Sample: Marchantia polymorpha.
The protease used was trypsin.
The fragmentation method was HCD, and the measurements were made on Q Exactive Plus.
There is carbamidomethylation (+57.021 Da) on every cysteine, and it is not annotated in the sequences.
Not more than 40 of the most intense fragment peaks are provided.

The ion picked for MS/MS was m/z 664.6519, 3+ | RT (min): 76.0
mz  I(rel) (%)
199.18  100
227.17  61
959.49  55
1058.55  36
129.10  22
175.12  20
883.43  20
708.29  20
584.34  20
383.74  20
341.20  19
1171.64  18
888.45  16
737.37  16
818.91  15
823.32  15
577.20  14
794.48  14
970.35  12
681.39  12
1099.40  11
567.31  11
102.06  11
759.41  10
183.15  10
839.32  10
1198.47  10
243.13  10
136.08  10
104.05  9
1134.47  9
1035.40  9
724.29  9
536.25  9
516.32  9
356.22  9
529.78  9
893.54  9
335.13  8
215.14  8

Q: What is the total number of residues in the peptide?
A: It has 17 residues.

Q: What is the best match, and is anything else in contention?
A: IKVENPIVEM[+15.9949]DGDEMTR (98%)

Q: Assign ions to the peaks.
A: Imm-E (102.06), Imm-M (104.05), y1 (175.12), b6++ (341.20), y4 (536.25), b5-NH3 (567.31), b5 (584.34), b6 (681.39), y6 (708.29), b7 (794.48), y7 (823.32), b8 (893.54), y8 (970.35), y9-CH4SO (1035.40), y9 (1099.40), y10-CH4SO (1134.47), y10 (1198.47)
Probably mixed in: LLEYGNMLVAEQDNVKR/3 at m/z 664.68, with b2 (227.17), b3 (356.22), y4 (516.32), y6 (759.41), y7 (888.45), y8 (959.49), y9 (1058.55), y10 (1171.64)